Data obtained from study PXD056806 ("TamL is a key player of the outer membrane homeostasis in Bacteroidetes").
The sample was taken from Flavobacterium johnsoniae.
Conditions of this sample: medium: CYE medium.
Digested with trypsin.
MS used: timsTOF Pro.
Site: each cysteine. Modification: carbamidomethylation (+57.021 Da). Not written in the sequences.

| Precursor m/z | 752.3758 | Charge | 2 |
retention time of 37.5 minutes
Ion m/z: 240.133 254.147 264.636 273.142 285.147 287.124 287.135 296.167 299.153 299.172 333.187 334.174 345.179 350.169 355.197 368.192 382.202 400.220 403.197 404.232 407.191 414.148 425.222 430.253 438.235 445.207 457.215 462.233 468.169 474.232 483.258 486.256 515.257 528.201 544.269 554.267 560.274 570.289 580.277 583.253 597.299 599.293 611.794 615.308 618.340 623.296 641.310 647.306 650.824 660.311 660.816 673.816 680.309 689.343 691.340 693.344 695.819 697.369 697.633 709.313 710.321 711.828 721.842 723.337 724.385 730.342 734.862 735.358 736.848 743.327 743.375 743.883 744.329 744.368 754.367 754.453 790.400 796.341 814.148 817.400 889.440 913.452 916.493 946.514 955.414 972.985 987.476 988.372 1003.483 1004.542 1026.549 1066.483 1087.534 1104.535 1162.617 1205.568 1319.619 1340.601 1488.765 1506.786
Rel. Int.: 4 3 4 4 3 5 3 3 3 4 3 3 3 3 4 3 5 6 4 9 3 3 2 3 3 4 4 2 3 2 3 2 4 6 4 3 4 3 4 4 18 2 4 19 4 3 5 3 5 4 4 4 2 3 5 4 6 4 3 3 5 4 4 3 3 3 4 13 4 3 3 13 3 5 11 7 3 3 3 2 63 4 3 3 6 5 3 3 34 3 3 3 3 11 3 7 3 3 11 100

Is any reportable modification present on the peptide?
Nope.

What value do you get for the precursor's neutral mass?
1502.737 Da [(m/z − 1.00728) × 2].

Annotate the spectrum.
- b3, 299.172
- y2, 333.187
- b4-H2O, 382.202
- b4, 400.220
- y3, 404.232
- b5-H2O, 483.258
- y4-H2O, 515.257
- b6-H2O, 597.299
- b6, 615.308
- y12++, 660.311
- y12++ isotope, 660.816
- y6, 691.340
- precursor-H2O++, 743.375
- y8, 889.440
- y9, 1003.483
- y10, 1104.535
- y11, 1205.568
- y12, 1319.619
- b13-NH3, 1340.601

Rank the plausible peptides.
* ALNTTNPTGTEAWK (99%)

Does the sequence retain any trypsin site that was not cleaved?
None were missed.

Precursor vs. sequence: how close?
The calculated m/z comes out at 752.3755, for an error of +0.3 ppm.

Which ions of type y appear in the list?
y2, y3, y6, y8, y9, y10, y11 and y12.

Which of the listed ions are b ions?
b3, b4 and b6.